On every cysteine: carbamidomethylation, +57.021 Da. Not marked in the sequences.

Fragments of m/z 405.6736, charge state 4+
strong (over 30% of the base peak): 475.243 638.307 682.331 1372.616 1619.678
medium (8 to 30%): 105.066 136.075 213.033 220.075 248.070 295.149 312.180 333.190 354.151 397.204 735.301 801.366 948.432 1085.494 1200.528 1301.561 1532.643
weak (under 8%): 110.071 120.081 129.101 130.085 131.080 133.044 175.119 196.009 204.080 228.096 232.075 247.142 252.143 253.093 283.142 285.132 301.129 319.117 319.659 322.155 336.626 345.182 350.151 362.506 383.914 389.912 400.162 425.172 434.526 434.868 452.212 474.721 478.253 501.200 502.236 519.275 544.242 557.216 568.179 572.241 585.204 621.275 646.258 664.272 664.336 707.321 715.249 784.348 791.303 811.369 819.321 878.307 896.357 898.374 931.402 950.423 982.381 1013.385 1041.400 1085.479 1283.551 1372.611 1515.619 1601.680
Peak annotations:
precursor	1619.678
y(3)	475.243
y(4)	638.307
y(5)	801.366
y(6)	948.432
y(2)	312.180
Y immonium	136.075
y(9)	1301.561
y(11)	1532.643
b(2)	248.070
y(8)	1200.528
y(7)	1085.494
a(2)	220.075
y(2)-NH3	295.149
int DH	253.093
y(1)	175.119
H immonium	110.071
y(6)++	474.721
y(11)-NH3	1515.619
y(7)+++	362.506
y(9)+++	434.526
int CA-CO	204.080
y(10)	1372.611
int YH	301.129
int CA	232.075
y(4)-NH3	621.275
b(6)++	336.626
b(8)	982.381
y(9)-H2O	1283.551
y(4)++	319.659
int DHF	400.162
y(11)++++	383.914
F immonium	120.081
C(cam) immonium	133.044
y(5)-NH3	784.348
b(7)	819.321
y(6)-NH3	931.402
Best candidate: SCATDHFYYYHR (99%)
Formula: C73H94N20O21S
Mass error: +1.8 ppm
Backbone bonds with an ion: 11 of 11
Order not shown by the fragments: none

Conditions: The origin of the sample is Sus scrofa domesticus. The study compares the proteome of fresh and frozen-thawed boar spermatozoa taken from the cauda epididymis and from the ejaculate of the same boars, which differ in how well they survive freezing. Four sperm sources (fresh and frozen-thawed, epididymal and ejaculated) were quantified by SWATH with three technical replicates each. Enzymatic digestion was performed using trypsin. The peptides were measured on TripleTOF 5600.